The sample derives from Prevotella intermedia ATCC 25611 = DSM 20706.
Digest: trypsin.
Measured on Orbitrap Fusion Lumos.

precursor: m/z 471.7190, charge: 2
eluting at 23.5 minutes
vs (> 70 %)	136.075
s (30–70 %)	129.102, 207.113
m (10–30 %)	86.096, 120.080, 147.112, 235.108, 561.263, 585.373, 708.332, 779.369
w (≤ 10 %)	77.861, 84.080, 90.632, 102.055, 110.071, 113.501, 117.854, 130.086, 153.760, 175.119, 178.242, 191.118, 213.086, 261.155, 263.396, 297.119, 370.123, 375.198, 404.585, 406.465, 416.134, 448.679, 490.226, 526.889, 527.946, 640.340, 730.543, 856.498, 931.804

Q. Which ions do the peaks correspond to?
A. 84.080 = immonium K-NH3, 120.080 = immonium F, 129.102 = y1-H2O, 130.086 = y1-NH3, 136.075 = immonium Y, 147.112 = y1, 207.113 = a2, 235.108 = b2, 261.155 = y2, 375.198 = y3, 490.226 = y4, 561.263 = y5, 708.332 = y6, 779.369 = y7

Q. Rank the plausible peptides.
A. YAFADNNK (99%)